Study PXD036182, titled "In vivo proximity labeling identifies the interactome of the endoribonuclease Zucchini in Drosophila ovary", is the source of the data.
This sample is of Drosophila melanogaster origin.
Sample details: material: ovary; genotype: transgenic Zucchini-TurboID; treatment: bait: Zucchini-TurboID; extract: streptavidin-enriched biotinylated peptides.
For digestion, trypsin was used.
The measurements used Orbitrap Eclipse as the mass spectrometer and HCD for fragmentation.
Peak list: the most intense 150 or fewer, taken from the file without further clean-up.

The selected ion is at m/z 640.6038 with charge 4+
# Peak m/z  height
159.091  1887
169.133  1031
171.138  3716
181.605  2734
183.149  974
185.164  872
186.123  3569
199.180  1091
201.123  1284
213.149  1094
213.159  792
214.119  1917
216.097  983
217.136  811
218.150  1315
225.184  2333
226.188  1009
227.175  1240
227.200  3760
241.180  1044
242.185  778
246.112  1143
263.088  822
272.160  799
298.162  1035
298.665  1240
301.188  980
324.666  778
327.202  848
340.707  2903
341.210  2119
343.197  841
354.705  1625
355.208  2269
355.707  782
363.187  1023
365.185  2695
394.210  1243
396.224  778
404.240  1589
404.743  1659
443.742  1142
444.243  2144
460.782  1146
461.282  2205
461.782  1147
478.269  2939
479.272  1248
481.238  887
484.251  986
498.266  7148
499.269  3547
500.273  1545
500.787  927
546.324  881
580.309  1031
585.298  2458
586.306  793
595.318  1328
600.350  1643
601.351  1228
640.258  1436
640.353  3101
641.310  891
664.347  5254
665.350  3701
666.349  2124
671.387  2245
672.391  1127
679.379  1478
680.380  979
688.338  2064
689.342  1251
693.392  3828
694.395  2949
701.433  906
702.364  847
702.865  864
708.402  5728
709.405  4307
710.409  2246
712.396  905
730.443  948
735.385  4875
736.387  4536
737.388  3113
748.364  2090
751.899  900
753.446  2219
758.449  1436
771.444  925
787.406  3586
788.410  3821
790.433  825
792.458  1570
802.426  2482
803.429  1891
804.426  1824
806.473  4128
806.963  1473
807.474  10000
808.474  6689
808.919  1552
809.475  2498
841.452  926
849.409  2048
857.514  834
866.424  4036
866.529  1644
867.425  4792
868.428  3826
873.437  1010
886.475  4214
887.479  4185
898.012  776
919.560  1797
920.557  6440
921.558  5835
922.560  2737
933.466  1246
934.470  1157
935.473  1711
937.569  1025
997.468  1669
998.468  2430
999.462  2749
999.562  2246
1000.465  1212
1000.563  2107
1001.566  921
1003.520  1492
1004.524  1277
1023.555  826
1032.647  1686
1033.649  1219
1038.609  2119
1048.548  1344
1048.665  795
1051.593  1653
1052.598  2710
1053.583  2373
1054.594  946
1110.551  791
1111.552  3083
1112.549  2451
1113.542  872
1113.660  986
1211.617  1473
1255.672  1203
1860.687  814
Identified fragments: a2 (186.123) | y2-NH3 (201.123) | b2 (214.119) | y2 (218.150) | b3 (327.202) | y3 (355.208) | y4 (484.251) | y5 (585.298) | y5 13C (586.306) | b6 (701.433) | y12 2+ (702.364) | y12 2+ 13C (702.865) | y6 (748.364) | y13 2+ (751.899) | y14 2+ (808.919) | y7 (849.409) | y15 2+ (873.437) | b16-NH3 2+ (898.012) | y17 2+ (1003.520)
Leading candidate: (+57.02)-GVLKVFLENVIRDAVTYTEHAK
ID confidence: uncertain, 40%
Could also be: something else (uncertain, 60%)